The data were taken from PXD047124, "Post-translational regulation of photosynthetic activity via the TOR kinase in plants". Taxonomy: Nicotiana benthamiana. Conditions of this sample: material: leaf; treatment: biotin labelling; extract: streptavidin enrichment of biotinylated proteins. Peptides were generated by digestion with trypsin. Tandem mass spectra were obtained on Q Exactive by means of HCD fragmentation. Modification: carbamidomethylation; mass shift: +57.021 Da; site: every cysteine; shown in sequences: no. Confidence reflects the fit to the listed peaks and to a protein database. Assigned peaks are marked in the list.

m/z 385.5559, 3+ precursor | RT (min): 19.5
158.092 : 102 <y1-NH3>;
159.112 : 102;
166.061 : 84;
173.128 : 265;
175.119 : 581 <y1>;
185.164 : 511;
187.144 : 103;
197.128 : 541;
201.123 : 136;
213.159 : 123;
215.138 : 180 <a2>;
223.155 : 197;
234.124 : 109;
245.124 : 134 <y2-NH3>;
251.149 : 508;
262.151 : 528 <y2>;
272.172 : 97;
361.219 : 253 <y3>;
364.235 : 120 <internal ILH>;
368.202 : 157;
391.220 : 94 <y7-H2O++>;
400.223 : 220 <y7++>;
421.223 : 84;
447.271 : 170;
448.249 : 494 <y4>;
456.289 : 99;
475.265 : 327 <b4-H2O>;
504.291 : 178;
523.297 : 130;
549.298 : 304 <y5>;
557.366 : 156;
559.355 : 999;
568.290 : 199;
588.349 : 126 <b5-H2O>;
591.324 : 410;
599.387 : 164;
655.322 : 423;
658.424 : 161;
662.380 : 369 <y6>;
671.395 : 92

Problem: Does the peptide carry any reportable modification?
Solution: None to report.

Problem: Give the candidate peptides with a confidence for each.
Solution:
1) EILHLTSVSR (almost certain)

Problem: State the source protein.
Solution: Clathrin assembly protein At2g25430 (LOC104211728, A0A1U7UY85, Nicotiana sylvestris), residues 54 to 63.

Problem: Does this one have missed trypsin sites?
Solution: No missed cleavages.

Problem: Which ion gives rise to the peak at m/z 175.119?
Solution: The peak at m/z 175.119 is y1: the last residue (R), charge 1+.